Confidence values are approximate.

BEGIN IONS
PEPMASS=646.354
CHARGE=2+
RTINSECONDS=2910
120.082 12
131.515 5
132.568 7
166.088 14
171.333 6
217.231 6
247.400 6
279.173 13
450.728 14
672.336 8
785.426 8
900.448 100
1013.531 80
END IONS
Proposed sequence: ASDREILDLIF - 99%
Elemental formula: C58H94N14O19; Matched intensity: 89%; Bond coverage: 5 of 10; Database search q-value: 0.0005; Residues the ladder does not order: A1-I6
Annotated peaks: 120.082 (imm(F)) | 166.088 (y1) | 279.173 (y2) | 450.728 (b8++) | 672.336 (b6) | 785.426 (b7) | 900.448 (b8) | 1013.531 (b9)

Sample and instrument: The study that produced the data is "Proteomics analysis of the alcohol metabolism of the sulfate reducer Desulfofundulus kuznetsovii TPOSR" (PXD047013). Taxon: Desulfofundulus sp. TPOSR. Sample details: strain: TPOSR (DSM 110707); genome: GCF_011393055.1; material: cells; treatment: methanol (20 mM) as electron donor; time: mid-exponential phase. Protein cleavage by trypsin. Fragmentation was carried out by HCD, with Orbitrap Exploris 480 as the instrument.